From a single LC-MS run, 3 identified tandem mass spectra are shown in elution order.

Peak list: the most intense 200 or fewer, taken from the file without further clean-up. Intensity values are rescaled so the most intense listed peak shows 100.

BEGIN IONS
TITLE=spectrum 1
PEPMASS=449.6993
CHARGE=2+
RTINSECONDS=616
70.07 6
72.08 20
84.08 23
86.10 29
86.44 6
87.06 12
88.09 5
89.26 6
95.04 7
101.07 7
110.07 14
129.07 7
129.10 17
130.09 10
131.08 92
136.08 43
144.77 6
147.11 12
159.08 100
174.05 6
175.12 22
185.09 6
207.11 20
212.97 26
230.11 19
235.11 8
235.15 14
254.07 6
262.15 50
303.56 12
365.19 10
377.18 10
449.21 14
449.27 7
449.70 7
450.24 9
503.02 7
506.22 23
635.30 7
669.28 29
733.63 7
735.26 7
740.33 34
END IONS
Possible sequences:
  SAAYEDSR (0.99)
Calculated monoisotopic mass: 897.3828 Da; Precursor mass error: +1.4 ppm; Observed mass: 897.384 Da
Marked peaks:
131.08	a2+
136.08	immonium Y
159.08	b2+
175.12	y1+
207.11	AY-CO internal
230.11	b3+
235.11	AY internal
262.15	y2+
377.18	y3+
449.70	p++
506.22	y4+
669.28	y5+
740.33	y6+

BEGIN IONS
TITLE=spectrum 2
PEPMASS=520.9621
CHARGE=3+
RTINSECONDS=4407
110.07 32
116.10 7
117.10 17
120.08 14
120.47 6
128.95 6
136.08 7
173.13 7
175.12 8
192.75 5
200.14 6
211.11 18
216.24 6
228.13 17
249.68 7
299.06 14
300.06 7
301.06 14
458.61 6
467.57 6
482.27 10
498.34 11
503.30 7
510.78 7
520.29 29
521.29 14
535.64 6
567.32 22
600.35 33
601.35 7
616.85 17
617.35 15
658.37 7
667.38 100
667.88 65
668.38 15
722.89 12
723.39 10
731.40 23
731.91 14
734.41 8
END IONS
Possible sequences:
  VQTVLGLVEPGTLGR with a sodium ion in place of a proton (+21.982 Da) (unlocalised) (0.90)
Protein: N-acetyltaurine hydrolase (PTER, A6QLJ8); Observed mass: 1559.864 Da
Marked peaks:
175.12	y1+
200.14	a2+
211.11	b2-NH3+
228.13	b2+
482.27	y9++
503.30	y5+
510.78	y10++
567.32	y11++
600.35	y6+
601.35	y6+ isotope
616.85	y12++
617.35	y12++ isotope
658.37	y13-H2O++
667.38	y13++
667.88	y13++ isotope
668.38	y13++ 2nd isotope
722.89	y14-NH3++
723.39	y14-NH3++ isotope
731.40	y14++

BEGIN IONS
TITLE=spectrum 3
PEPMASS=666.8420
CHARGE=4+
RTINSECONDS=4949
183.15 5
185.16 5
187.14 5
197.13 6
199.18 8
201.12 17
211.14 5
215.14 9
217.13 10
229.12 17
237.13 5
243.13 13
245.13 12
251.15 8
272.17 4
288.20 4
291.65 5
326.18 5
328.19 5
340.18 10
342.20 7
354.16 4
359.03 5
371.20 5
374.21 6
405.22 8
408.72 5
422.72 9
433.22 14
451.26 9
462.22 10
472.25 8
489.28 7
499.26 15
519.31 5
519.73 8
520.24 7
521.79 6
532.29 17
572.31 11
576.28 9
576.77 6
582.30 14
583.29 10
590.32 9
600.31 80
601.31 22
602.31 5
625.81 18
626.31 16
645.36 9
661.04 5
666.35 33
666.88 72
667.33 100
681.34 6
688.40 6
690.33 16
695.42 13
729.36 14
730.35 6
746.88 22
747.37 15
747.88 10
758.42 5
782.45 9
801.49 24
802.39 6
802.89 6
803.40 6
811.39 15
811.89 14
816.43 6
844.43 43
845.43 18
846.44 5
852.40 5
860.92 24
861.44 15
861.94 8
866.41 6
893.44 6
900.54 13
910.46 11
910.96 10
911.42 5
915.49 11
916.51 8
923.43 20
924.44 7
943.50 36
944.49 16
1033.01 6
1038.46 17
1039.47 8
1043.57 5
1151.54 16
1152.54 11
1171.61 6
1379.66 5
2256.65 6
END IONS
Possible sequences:
  RDVQTPFVVELEVLDGHEPEAQR with an M+1 precursor (0.99)
Calculated monoisotopic mass: 2662.3351 Da; Protein: Acyl-CoA thioesterase 4 (DNAL1, F1MS49); Observed mass: 2663.339 Da (M+1 peak)
Marked peaks:
201.12	VE-CO internal
215.14	EL-CO internal
217.13	PF-CO internal
229.12	VE internal
243.13	EL internal
245.13	PF internal
291.65	b5-H2O++
328.19	VVE internal
340.18	b6-H2O++
342.20	VEL internal
371.20	b3+
374.21	y3+
422.72	b7++
462.22	y8++
472.25	b8++
499.26	b4+
519.73	y9++
520.24	y9++ isotope
521.79	b9++
572.31	a5+
576.28	y10++
582.30	b5-H2O+
583.29	b5-H2O+ isotope
600.31	b5+
601.31	b5+ isotope
602.31	b5+ 2nd isotope
625.81	y11++
626.31	y11++ isotope
690.33	y12++
729.36	y6+
746.88	y13++
802.39	y14-H2O++
802.89	y14-H2O++ isotope
811.39	y14++
811.89	y14++ isotope
844.43	b7+
845.43	b7+ isotope
846.44	b7+ 2nd isotope
860.92	y15++
866.41	y7+
910.46	y16++
910.96	y16++ isotope
923.43	y8+
924.44	y8+ isotope
943.50	b8+
1038.46	y9+
1151.54	y10+
1152.54	y10+ isotope
1171.61	b10+
1379.66	y12+

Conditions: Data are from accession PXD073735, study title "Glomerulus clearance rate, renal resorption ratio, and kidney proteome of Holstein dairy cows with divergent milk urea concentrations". The sample was prepared from Bos taurus. Sample conditions: strain: German Holstein; material: kidney cortex and medulla; medium: total mixed ration, 15% crude protein. For digestion, trypsin was used. The mass spectrometer was Q Exactive HF.